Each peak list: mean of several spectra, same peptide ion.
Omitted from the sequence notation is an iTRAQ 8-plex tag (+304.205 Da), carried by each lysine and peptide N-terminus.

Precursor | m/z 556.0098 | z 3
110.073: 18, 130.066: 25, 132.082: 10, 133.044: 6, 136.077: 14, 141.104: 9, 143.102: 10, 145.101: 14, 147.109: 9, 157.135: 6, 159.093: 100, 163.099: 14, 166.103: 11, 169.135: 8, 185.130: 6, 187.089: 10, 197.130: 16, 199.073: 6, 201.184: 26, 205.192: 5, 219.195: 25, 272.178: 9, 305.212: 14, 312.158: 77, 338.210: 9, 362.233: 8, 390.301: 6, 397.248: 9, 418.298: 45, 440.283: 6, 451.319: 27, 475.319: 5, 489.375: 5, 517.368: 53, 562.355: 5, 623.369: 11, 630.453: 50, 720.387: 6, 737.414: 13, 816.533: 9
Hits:
#1 LVIWINGDK - 99%
PTMs: only the fixed ones; Theoretical neutral mass: 1665.0075 Da; Explained intensity: 47%; Protein match: Maltose/maltodextrin-binding periplasmic protein (malE, P0AEX9); Position in protein: 33-41; Residues whose order the peaks leave open: G7-D8
Fragment matches:
* 159.093 = imm(W)
* 305.212 = whole tag
* 390.301 = a1
* 418.298 = b1
* 451.319 = y1
* 489.375 = a2
* 517.368 = b2
* 623.369 = y3
* 630.453 = b3
* 720.387 = y4-NH3
* 737.414 = y4
* 816.533 = b4

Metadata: The material is from Escherichia coli. Fragmentation by HCD.